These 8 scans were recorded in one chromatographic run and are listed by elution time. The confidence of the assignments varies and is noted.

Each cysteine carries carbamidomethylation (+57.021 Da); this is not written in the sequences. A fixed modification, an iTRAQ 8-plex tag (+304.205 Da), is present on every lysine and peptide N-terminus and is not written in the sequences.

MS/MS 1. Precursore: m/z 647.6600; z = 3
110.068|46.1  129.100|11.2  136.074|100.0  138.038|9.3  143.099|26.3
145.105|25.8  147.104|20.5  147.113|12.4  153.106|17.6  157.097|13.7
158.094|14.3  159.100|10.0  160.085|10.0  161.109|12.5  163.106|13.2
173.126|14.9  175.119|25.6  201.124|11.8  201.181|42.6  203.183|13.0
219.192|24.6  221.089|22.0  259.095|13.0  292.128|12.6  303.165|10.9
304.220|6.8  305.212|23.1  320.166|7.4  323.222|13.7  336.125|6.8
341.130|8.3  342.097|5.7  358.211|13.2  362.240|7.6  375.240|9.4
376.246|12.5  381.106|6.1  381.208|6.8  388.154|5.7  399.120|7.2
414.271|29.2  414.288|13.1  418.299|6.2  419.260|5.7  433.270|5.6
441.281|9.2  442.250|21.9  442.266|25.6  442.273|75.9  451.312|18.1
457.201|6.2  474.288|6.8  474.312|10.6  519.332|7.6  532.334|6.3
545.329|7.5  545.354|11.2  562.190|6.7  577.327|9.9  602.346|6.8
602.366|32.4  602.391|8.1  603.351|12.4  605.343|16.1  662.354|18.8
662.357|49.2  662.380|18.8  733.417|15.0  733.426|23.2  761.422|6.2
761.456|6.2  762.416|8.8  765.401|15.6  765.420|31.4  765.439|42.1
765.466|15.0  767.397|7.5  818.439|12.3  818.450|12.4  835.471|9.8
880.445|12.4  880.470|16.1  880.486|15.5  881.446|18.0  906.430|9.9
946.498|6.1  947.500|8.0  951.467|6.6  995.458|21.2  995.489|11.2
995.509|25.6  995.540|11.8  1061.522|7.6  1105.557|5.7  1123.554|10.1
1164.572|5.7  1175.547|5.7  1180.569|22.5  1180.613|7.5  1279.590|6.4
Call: HYGVGQN[Deamidated]DYGAVSLR (probable)
Formula: C78[13C]7H129N24[15N]O27
Theoretical neutral mass: 1939.9695 Da
Precursor mass error: -5.8 ppm
Observed mass: 1939.958 Da
Residues whose order the peaks leave open: G10-A11, S13-L14
What each peak is: 136.074 imm. Y; 158.094 y1-NH3; 175.119 y1; 292.128 internal YGA; 303.165 b2++; 305.212 tag ion; 358.211 y3-NH3; 375.240 y3; 381.208 b4++; 414.271 a1; 442.273 b1; 474.312 y4; 602.366 y6; 605.343 b2; 662.357 b3; 733.426 a4; 761.422 b4; 765.420 y7; 818.450 b5; 880.445 y8; 946.498 b6; 995.489 y9; 1061.522 b7; 1123.554 y10; 1180.569 y11

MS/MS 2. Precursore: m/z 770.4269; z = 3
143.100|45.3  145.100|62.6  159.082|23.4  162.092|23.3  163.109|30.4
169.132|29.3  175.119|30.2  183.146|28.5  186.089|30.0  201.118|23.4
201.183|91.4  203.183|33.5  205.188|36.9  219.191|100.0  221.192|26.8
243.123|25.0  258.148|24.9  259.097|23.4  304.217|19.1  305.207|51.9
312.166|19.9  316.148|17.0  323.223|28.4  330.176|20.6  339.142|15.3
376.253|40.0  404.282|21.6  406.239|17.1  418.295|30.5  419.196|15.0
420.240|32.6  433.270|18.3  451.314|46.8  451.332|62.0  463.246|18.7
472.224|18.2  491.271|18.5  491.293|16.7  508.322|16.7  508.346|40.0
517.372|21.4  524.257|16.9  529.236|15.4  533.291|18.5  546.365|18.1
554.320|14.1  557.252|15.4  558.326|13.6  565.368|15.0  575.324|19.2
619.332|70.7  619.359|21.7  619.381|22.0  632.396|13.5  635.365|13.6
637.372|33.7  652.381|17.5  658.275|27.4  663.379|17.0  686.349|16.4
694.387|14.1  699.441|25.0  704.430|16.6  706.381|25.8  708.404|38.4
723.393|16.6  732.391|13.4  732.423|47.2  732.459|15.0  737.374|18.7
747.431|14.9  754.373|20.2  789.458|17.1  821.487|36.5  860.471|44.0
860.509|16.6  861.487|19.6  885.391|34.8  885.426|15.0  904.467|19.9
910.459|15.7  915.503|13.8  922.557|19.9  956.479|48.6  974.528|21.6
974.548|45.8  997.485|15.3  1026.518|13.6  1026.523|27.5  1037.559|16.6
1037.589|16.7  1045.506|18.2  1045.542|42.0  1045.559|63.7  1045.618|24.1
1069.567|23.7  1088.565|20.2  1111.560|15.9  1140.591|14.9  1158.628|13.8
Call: ADQIQNAILN[Deamidated]TIAEGK selected as M+1 (probable)
Formula: C86[13C]14H170N26[15N]2O33
Theoretical neutral mass: 2307.2895 Da
Observed mass: 2308.259 Da (M+1 peak)
Residues whose order the peaks leave open: I12-A13
What each peak is: 376.253 b1; 451.314 y1; 491.271 b2; 508.346 y2; 619.332 b3; 619.381 y3-H2O; 637.372 y3; 732.423 b4; 821.487 y5; 860.471 b5; 922.557 y6; 974.528 b6; 1037.589 y7; 1045.559 b7; 1158.628 b8

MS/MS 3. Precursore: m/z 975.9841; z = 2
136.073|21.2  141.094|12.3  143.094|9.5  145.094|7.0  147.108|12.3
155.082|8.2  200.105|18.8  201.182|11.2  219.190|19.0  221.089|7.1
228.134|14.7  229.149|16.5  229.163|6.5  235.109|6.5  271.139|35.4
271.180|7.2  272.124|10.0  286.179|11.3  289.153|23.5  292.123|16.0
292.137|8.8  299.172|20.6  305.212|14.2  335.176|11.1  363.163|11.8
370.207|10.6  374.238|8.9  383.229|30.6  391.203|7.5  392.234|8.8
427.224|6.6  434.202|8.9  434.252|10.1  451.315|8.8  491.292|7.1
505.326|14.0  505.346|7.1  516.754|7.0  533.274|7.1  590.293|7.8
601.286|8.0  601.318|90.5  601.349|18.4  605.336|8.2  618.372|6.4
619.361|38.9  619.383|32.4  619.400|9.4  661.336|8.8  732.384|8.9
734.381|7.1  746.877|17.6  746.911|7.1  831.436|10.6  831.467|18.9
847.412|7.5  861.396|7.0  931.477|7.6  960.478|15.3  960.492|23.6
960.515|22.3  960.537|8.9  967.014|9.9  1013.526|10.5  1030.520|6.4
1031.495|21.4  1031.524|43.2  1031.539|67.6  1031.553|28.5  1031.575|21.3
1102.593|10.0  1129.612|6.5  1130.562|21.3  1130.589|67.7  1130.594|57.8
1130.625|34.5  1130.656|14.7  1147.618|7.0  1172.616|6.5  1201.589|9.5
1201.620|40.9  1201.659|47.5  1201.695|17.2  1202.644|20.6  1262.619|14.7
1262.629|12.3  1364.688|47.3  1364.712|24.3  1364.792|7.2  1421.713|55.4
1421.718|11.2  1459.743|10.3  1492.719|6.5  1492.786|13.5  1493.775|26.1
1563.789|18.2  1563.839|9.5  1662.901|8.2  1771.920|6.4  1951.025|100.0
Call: unknown
Observed mass: 1949.954 Da

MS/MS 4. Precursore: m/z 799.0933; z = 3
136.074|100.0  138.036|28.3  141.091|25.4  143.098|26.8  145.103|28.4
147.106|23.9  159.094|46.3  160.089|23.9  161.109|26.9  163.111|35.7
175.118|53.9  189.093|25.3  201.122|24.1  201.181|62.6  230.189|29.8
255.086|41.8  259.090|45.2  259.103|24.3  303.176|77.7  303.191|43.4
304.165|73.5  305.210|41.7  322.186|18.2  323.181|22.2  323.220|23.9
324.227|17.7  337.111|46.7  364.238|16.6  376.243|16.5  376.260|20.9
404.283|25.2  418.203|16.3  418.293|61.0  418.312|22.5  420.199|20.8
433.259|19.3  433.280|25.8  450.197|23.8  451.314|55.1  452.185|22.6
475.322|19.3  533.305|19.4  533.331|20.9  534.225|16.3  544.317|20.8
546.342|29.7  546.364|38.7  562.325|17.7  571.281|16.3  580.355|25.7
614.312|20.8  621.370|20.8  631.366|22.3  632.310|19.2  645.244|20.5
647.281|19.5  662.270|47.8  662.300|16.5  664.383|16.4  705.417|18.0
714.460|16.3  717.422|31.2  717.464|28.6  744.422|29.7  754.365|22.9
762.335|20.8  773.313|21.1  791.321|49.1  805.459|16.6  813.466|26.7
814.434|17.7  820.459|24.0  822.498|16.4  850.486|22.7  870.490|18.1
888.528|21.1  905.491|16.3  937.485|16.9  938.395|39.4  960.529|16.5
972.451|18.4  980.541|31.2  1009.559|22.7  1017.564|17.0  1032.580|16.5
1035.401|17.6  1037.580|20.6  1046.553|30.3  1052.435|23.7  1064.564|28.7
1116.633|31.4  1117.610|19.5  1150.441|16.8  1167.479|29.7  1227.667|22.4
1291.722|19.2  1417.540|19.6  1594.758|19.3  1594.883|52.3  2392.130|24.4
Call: VYRM[Oxidation]GSIFASSIRTSMLR (unlikely); or AGLPASSIDWLLLHQAN[Deamidated]QR (unlikely)
More than one peptide fits the precursor and some of the fragments.
Observed mass: 2394.258 Da
What each peak is for the first candidate: 136.074 imm. Y; 175.118 y1; 304.165 y5++; 404.283 b1; 870.490 b4; 1032.580 y9-H2O

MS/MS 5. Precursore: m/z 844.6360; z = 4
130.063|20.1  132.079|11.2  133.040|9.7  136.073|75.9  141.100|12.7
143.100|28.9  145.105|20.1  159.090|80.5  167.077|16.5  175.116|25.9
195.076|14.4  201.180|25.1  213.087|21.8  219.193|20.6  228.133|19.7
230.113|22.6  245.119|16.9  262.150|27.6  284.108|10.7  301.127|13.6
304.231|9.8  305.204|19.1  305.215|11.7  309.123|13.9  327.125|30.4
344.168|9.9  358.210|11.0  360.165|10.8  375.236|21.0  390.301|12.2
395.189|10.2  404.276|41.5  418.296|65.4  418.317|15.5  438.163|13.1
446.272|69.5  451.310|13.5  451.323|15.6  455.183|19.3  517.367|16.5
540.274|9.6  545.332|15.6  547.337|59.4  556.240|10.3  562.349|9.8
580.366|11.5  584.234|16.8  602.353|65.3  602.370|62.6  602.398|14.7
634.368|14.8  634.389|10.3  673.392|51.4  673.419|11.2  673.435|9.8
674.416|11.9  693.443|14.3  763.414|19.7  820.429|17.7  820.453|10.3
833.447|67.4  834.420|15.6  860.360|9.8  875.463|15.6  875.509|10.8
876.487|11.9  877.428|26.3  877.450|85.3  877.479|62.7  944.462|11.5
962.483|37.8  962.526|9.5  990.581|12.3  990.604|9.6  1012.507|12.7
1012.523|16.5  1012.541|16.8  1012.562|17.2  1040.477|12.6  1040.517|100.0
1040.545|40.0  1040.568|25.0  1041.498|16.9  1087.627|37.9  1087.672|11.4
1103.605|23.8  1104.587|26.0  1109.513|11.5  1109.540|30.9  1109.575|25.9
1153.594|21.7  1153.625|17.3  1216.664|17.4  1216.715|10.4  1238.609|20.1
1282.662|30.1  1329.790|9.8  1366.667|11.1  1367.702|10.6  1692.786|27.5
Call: IESEGGYIETWNPNN[Deamidated]QEFQ[Deamidated]CAGVALSR (unlikely); or IESEGGYIETWNPN[Deamidated]NQEFQ[Deamidated]CAGVALSR (unlikely); or IESEGGYIETWNPNNQEFQ[Deamidated]CAGVALSR selected as M+1 (unlikely); or LESEGGYIETWNPNNQEFECAGVALSR selected as M+1 (unlikely)
Observed mass: 3374.515 Da
What each peak is for the first candidate: 136.073 imm. Y; 159.090 imm. W; 175.116 y1; 228.133 internal AGV; 262.150 y2; 301.127 internal WN; 358.210 y3-NH3; 375.236 y3; 390.301 a1; 418.296 b1; 446.272 y4; 545.332 y5; 547.337 b2; 602.370 y6; 634.368 b3; 673.392 y7; 763.414 b4; 820.429 b5; 877.450 b6; 944.462 y9-H2O; 962.483 y9; 1012.523 a7; 1040.517 b7; 1109.540 y10; 1153.594 b8; 1282.662 b9; 1366.667 y12; 1692.786 y15

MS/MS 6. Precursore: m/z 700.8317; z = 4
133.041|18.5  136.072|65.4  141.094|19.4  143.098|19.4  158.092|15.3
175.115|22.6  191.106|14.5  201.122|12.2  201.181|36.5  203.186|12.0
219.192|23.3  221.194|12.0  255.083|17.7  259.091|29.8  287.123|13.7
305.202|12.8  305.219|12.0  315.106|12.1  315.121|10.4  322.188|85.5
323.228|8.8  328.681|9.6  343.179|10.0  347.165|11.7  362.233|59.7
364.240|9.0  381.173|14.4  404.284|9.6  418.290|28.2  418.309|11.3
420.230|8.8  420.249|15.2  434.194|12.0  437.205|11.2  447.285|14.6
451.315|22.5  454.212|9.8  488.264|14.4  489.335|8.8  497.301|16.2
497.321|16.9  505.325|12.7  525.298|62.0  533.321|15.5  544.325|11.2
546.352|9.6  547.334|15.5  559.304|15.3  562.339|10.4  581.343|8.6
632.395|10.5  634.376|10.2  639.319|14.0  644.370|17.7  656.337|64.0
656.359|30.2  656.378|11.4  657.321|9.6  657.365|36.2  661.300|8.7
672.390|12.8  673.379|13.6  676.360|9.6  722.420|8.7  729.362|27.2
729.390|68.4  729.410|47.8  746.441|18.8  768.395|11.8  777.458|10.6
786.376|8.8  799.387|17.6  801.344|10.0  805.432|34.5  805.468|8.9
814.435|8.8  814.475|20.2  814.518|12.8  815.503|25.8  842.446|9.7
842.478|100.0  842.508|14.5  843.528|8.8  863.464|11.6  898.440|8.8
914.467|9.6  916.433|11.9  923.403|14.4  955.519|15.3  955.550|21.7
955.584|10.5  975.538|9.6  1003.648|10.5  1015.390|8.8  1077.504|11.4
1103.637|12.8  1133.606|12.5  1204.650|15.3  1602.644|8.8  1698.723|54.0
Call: GYFGLIFPGCPSTYEEPAQQGR + a sodium ion in place of a proton (+21.982 Da) (site open) (probable)
Observed mass: 2799.298 Da
What each peak is: 158.092 y1-NH3; 175.115 y1; 328.681 y6++; 343.179 y3-NH3; 362.233 b1; 488.264 y4; 497.301 a2; 525.298 b2; 559.304 y5; 639.319 y6-NH3; 644.370 a3; 656.337 y6; 729.390 b4; 801.344 y14++; 814.475 a5; 842.478 b5; 923.403 y16++; 955.550 b6; 1698.723 y15

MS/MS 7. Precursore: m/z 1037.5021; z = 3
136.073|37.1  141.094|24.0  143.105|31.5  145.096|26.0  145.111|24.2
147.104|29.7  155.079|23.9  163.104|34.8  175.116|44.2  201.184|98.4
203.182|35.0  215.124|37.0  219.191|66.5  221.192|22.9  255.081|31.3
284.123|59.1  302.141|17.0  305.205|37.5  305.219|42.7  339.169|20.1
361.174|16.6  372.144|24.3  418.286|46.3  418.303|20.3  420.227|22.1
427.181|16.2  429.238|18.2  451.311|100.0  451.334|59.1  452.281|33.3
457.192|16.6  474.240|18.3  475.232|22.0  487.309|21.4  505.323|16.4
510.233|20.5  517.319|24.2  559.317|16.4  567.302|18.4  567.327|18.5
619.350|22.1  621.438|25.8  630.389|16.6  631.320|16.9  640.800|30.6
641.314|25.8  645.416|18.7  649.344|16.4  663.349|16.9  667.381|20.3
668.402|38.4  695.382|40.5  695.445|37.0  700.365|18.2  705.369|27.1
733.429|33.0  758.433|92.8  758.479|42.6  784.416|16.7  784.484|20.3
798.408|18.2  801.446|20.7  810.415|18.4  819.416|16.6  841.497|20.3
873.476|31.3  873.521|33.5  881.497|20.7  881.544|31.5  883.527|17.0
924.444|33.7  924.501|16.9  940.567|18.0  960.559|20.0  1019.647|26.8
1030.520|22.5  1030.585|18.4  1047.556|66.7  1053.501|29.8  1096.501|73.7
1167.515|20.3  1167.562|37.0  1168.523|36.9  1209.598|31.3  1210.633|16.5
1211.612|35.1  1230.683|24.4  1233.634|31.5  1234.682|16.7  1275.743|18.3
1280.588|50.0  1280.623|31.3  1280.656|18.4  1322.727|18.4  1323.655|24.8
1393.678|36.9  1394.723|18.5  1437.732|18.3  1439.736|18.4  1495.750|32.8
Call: FDQNN[Deamidated]ENLIIQGDASVSSN[Deamidated]GALQLTR (possible); or FDQN[Deamidated]NENLIIQGDASVSSN[Deamidated]GALQLTR (unlikely); or FDQ[Deamidated]NNENLIIQGDASVSSN[Deamidated]GALQLTR (unlikely)
Too few site-determining ions to place the modification firmly.
Observed mass: 3109.484 Da
What each peak is for the first candidate: 175.116 y1; 452.281 b1; 517.319 y4; 567.302 b2; 630.389 y5; 667.381 a3; 873.476 y8; 924.444 b5; 1030.520 y10-NH3; 1047.556 y10; 1167.515 b7; 1233.634 y12; 1280.623 b8; 1393.678 b9

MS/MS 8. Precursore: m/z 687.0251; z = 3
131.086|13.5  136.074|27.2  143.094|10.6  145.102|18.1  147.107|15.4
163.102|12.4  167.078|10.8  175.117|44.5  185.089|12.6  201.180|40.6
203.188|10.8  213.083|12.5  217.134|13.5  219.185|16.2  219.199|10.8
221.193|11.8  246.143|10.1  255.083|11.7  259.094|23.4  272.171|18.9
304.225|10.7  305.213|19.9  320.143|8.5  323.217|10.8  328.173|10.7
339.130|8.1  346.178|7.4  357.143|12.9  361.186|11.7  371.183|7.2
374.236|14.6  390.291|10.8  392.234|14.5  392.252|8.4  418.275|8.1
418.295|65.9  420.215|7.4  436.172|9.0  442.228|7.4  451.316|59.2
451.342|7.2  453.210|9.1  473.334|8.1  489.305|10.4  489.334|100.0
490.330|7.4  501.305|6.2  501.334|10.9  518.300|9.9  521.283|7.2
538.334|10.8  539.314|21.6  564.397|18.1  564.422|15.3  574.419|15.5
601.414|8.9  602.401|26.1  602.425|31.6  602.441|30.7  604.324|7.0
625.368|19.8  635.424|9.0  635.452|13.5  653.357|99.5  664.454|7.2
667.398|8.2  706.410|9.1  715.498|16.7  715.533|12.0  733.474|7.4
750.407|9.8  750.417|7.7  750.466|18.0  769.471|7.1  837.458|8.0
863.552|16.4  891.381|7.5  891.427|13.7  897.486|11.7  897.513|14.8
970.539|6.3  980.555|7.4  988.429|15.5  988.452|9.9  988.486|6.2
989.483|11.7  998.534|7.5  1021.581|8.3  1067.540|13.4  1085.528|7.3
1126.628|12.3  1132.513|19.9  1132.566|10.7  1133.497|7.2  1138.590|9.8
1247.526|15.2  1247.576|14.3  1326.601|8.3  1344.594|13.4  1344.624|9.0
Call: LALLPN[Deamidated]GSPSGFFYDR (probable)
Formula: C89[13C]7H143N22[15N]O27
Theoretical neutral mass: 2058.0729 Da
Precursor mass error: -9.4 ppm
Observed mass: 2058.053 Da
Residues whose order the peaks leave open: G7-S8, P9-F13, Y14-D15
What each peak is: 136.074 imm. Y; 175.117 y1; 305.213 tag ion; 357.143 internal PN[Deamidated]GS; 418.295 b1; 453.210 y3; 489.334 b2; 574.419 a3; 602.425 b3; 715.498 b4; 988.452 y8; 1132.513 y10; 1247.526 y11; 1326.601 y12-H2O; 1344.594 y12

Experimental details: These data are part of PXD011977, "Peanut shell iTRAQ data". The sample was taken from Arachis hypogaea. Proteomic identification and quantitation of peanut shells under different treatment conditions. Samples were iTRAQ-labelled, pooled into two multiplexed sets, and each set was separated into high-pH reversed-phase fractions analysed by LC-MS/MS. The sample: run type: fraction series; material: shell; extract: high-pH reversed-phase peptide fraction; itraq channels: mixed treatment conditions. Peptides were generated by digestion with trypsin. The instrument was TripleTOF 5600.